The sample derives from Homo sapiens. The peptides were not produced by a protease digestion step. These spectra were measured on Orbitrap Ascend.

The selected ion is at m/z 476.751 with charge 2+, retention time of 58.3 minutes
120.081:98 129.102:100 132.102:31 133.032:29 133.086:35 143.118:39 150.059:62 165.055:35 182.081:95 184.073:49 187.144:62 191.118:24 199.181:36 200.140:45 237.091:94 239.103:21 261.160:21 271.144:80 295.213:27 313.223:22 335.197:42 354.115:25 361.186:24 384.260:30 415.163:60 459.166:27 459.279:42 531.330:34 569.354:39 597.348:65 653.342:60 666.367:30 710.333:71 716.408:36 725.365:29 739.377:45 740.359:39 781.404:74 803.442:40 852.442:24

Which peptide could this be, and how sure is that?
AKIAFGQSM
Posterior probability: 99%

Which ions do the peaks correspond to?
y1 (150.059); y2 (237.091); b2 (200.140); b3 (313.223); b4 (384.260); b5 (531.330); b7 (716.408); b8 (803.442); b3-H2O (295.213); F immonium (120.081)

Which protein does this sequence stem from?
Mitogen-activated protein kinase kinase kinase 2 (MAP3K2, Q9Y2U5), residues 72 to 80.